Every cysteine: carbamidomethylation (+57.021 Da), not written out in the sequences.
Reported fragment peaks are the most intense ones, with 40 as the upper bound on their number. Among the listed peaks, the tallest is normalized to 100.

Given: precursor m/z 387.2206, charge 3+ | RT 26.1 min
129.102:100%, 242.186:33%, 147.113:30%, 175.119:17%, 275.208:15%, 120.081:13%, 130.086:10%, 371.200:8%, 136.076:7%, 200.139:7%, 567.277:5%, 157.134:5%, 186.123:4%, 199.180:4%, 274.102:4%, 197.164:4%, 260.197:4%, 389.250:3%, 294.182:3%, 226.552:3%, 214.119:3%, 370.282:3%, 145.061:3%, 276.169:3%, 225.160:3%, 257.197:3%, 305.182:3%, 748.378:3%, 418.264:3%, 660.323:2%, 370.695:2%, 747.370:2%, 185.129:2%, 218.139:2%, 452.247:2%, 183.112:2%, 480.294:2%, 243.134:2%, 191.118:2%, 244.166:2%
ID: KHTLIDGTFK
Conf.: high, 99%
Elemental formula: C53H86N14O15 | Error: +0.2 ppm | Intensity explained: 51% | Bonds covered: 5 of 9 | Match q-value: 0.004 | From protein: CRISPR-associated protein, Cmr6 family (Ferpe_1532, H9UDK7) | Position in protein: 77-86 | Stretches of unproven order: K1-L4, G7-T8
Fragment ions:
129.10	y1-H2O+
147.11	y1+
120.08	imm. F
130.09	y1-NH3+
567.28	y5+
294.18	y2+
276.17	y2-H2O+
452.25	y4+
480.29	b4+

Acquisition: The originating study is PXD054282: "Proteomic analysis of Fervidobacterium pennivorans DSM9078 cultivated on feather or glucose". The sample material stems from Fervidobacterium pennivorans DSM 9078. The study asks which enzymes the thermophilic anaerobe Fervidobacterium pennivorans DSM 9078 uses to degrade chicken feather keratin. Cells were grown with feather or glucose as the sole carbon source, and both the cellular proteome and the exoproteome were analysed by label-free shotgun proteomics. The sample: strain: DSM 9078; genome: CP003260. Proteins were subjected to digestion with trypsin. Tandem mass spectra were obtained on Orbitrap Exploris 480.